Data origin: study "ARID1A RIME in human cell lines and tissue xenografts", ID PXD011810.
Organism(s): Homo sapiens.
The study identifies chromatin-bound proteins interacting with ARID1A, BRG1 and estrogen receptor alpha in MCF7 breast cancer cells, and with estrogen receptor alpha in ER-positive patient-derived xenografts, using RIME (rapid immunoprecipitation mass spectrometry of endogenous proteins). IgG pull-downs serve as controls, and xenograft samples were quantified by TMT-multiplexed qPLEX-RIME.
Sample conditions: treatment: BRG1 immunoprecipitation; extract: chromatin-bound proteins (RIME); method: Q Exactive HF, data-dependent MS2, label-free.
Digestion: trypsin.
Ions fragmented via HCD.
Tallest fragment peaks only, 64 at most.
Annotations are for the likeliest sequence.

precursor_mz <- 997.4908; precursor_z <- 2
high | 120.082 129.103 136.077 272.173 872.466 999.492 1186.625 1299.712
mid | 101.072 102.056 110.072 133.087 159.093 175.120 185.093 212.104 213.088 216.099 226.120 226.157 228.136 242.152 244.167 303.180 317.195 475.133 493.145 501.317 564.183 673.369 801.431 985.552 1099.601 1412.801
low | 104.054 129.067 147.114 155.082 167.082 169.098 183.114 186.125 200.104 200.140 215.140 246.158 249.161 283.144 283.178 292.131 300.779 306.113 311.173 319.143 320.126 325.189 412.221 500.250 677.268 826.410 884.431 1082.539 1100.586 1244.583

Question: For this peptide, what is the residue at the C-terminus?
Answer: R (arginine).

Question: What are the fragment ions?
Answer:
1186.625 y12
1299.712 y13
872.466 y9
564.183 b5-H2O
175.120 y1
493.145 b4-H2O
501.317 y5
673.369 y7
101.072 imm(Q)
801.431 y8
1099.601 y11
1412.801 y14
102.056 a1
985.552 y10
317.195 y3
213.088 b2-CH4SO
677.268 b6-H2O
246.158 y2
306.113 internal SM[Oxidation]A
104.054 imm(M)

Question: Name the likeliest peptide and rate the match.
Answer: EM[Oxidation]SM[Oxidation]ALLSNLAQGDALAAR [99%]

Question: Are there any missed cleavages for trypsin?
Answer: Missed cleavages: none.

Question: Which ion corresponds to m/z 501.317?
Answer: The identity of the m/z 501.317 peak is y5: the last 5 residues (ALAAR), charge 1+.